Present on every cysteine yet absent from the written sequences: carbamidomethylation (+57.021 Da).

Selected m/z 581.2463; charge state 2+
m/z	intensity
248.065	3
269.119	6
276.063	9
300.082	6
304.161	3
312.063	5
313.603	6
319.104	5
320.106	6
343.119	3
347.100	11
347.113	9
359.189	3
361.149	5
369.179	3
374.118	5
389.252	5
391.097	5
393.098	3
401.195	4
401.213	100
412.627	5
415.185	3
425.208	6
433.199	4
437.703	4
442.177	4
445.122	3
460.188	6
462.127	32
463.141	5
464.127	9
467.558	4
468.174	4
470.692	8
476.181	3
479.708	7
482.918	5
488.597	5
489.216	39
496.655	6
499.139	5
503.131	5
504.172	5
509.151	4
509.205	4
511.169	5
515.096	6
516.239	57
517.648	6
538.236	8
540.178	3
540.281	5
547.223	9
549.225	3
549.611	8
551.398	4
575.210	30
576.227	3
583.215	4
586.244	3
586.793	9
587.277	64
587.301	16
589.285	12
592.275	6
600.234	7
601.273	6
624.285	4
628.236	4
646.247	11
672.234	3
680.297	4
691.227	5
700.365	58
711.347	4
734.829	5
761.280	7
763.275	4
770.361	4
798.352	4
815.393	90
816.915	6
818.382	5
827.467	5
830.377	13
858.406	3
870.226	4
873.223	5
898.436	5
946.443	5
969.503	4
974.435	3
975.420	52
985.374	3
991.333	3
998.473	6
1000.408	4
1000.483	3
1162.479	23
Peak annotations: y2 +ER (304.161), y3 +P (401.213), y4 +D (516.239), y5 +A (587.277), y6 +L (700.365), y7 +D (815.393), y8 +C (975.420), b3 +ADC (347.100), b4 +D (462.127), b5 +L (575.210), b6 +A (646.247), b7 +D (761.280), y7-NH3 (798.352), y8-NH3^2+ (479.708), b6-H2O (628.236), a3 (319.104), internal DC (276.063), internal DLAD (415.185), internal CDLA (460.188), internal DCDL (504.172)
Sequence: ADCDLADPER
Conf.: very high, 99%
Other possibilities: none found
PTMs: only the fixed ones
Matched intensity: 55%
Backbone bonds with an ion: 7 of 9
Source protein: dTDP-4-dehydrorhamnose reductase (CCNA_03730, A0A0H3CFS1)
Taxon: Caulobacter vibrioides
Precursor neutral mass: 1160.478 Da
Order not fixed by the main ion series: A1-D2, E9-R10

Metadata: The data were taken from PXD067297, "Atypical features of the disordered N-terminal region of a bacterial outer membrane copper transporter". Source organism: Caulobacter vibrioides NA1000. Recorded for this sample: strain: NA1000; medium: PYE. Protease used: trypsin. Note that the instrument was timsTOF Pro.